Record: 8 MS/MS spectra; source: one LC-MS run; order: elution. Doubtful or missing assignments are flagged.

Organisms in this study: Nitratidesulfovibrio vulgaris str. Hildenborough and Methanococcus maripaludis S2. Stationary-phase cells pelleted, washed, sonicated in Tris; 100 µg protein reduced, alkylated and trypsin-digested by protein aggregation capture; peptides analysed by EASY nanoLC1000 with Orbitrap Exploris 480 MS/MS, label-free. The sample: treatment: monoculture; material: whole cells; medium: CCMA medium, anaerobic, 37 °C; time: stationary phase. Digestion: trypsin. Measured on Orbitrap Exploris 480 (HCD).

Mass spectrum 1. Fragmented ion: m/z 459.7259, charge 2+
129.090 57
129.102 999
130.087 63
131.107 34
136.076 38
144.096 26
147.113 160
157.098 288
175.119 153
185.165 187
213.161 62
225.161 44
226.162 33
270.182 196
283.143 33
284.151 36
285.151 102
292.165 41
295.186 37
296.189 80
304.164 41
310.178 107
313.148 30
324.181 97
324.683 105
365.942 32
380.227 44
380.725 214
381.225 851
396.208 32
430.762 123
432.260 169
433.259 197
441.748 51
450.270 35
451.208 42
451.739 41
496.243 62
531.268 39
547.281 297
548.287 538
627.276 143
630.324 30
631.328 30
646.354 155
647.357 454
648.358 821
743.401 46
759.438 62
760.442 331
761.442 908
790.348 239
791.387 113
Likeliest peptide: KYMGEYK
Certainty: 0.85
What each peak is:
129.090 57 unknown
129.102 999 y1-H2O+
130.087 63 y1-NH3+
131.107 34 unknown
136.076 38 immonium Y
144.096 26 unknown
147.113 160 y1+
157.098 288 unknown
175.119 153 unknown
185.165 187 unknown
213.161 62 unknown
225.161 44 unknown
226.162 33 unknown
270.182 196 unknown
283.143 33 unknown
284.151 36 unknown
285.151 102 unknown
292.165 41 b2+
295.186 37 unknown
296.189 80 unknown
304.164 41 unknown
310.178 107 y2+
313.148 30 unknown
324.181 97 unknown
324.683 105 unknown
365.942 32 unknown
380.227 44 unknown
380.725 214 unknown
381.225 851 unknown
396.208 32 unknown
430.762 123 unknown
432.260 169 unknown
433.259 197 unknown
441.748 51 unknown
450.270 35 unknown
451.208 42 p-NH3++
451.739 41 unknown
496.243 62 y4+
531.268 39 unknown
547.281 297 unknown
548.287 538 unknown
627.276 143 unknown
630.324 30 unknown
631.328 30 unknown
646.354 155 unknown
647.357 454 unknown
648.358 821 unknown
743.401 46 unknown
759.438 62 unknown
760.442 331 unknown
761.442 908 unknown
790.348 239 y6+
791.387 113 unknown

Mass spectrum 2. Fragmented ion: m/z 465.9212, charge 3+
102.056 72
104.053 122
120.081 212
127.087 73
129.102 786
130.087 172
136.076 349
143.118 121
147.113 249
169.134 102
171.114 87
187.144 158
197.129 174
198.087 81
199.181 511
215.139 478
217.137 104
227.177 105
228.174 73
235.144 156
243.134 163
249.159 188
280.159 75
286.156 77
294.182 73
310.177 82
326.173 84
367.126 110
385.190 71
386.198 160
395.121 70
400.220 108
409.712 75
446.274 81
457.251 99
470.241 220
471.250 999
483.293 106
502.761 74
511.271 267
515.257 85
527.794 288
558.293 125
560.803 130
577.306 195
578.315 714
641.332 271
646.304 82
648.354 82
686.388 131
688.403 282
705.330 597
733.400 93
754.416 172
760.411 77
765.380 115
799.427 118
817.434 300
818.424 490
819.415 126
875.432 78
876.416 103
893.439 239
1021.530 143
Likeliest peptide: none found

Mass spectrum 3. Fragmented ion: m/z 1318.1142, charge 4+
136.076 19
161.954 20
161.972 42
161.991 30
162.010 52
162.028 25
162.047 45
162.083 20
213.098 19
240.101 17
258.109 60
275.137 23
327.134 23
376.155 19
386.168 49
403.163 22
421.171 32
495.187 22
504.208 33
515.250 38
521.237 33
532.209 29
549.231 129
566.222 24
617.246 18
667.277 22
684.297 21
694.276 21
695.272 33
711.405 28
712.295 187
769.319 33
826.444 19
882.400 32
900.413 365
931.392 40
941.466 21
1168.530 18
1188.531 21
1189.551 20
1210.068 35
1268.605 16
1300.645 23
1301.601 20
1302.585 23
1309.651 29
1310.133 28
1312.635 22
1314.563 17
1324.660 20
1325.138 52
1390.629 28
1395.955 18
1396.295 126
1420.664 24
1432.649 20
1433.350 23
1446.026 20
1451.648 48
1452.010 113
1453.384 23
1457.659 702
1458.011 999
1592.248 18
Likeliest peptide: no reliable match

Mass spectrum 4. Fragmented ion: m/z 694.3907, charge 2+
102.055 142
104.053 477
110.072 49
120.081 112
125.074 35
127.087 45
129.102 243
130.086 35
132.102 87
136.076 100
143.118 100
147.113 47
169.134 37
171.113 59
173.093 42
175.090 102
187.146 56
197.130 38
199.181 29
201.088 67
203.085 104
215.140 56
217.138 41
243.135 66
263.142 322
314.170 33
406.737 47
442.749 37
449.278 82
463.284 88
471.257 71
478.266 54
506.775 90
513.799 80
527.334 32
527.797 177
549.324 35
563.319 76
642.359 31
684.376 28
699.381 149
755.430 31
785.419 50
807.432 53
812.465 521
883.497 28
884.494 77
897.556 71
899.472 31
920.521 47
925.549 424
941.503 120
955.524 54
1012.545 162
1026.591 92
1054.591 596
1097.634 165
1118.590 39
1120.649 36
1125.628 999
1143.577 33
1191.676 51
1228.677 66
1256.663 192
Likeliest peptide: unassigned

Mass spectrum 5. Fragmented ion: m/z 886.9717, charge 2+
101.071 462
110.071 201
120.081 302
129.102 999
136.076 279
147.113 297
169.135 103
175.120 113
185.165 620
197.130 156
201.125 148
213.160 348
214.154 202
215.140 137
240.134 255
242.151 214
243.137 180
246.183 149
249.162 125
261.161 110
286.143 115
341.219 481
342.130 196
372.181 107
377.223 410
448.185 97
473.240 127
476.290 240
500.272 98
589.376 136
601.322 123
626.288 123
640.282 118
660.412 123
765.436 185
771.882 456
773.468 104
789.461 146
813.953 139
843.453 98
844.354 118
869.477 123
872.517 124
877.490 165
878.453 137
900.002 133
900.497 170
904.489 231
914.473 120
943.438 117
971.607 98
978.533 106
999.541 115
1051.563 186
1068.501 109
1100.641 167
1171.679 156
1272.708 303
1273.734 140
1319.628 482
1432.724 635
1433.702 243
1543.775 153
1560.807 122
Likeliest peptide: unknown

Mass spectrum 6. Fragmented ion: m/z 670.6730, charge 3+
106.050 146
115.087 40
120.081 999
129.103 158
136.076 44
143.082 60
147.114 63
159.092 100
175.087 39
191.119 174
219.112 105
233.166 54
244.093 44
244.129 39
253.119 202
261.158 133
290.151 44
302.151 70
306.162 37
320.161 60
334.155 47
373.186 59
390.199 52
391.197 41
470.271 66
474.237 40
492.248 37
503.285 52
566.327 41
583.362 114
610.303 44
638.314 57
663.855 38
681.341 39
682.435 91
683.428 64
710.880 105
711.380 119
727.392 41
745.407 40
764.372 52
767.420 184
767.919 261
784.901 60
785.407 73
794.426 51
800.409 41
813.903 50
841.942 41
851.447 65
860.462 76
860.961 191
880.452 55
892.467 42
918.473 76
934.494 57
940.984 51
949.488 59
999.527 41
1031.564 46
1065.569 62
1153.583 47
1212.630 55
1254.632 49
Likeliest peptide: no reliable match

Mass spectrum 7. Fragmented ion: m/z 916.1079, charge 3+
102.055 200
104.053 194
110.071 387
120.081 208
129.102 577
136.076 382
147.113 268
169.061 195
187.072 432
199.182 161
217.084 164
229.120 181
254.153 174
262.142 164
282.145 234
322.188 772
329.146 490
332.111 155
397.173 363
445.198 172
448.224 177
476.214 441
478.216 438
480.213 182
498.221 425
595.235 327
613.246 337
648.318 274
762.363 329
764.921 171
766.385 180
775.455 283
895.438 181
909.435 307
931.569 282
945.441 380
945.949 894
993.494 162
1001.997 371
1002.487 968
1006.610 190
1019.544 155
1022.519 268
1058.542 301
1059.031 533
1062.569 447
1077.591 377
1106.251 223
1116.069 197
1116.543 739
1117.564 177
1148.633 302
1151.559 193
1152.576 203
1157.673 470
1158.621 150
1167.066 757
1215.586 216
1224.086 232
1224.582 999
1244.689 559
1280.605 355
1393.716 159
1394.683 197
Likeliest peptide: EGLDTDLLTEEHLEELFNGLSEDK
Certainty: 0.99
What each peak is:
102.055 200 a1+
104.053 194 unknown
110.071 387 immonium H
120.081 208 immonium F
129.102 577 y1-H2O+
136.076 382 unknown
147.113 268 y1+
169.061 195 b2-H2O+
187.072 432 b2+
199.182 161 unknown
217.084 164 unknown
229.120 181 unknown
254.153 174 unknown
262.142 164 y2+
282.145 234 b3-H2O+
322.188 772 unknown
329.146 490 unknown
332.111 155 int. DTD
397.173 363 b4-H2O+
445.198 172 int. LDTD
448.224 177 unknown
476.214 441 unknown
478.216 438 y4+
480.213 182 unknown
498.221 425 b5-H2O+
595.235 327 unknown
613.246 337 b6-H2O+
648.318 274 y6+
762.363 329 y7+
764.921 171 unknown
766.385 180 unknown
775.455 283 unknown
895.438 181 unknown
909.435 307 y8+
931.569 282 unknown
945.441 380 y16++
945.949 894 unknown
993.494 162 unknown
1001.997 371 y17++
1002.487 968 unknown
1006.610 190 unknown
1019.544 155 unknown
1022.519 268 y9+
1058.542 301 y18++
1059.031 533 unknown
1062.569 447 unknown
1077.591 377 unknown
1106.251 223 unknown
1116.069 197 unknown
1116.543 739 unknown
1117.564 177 unknown
1148.633 302 unknown
1151.559 193 y10+
1152.576 203 unknown
1157.673 470 unknown
1158.621 150 unknown
1167.066 757 unknown
1215.586 216 y21-NH3++
1224.086 232 y21++
1224.582 999 unknown
1244.689 559 unknown
1280.605 355 y11+
1393.716 159 unknown
1394.683 197 unknown

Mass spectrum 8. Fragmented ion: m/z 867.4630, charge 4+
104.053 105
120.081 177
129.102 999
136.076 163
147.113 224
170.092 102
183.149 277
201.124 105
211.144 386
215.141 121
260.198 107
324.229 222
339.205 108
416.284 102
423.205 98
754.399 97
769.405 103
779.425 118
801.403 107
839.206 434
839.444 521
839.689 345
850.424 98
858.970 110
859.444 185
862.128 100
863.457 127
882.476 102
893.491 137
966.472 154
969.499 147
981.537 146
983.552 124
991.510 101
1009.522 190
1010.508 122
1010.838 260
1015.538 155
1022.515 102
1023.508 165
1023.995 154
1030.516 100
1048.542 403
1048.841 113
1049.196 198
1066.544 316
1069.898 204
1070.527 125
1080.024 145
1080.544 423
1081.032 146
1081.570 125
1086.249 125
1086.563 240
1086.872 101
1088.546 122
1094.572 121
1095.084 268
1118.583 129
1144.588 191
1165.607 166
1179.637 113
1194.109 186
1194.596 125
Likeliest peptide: no reliable match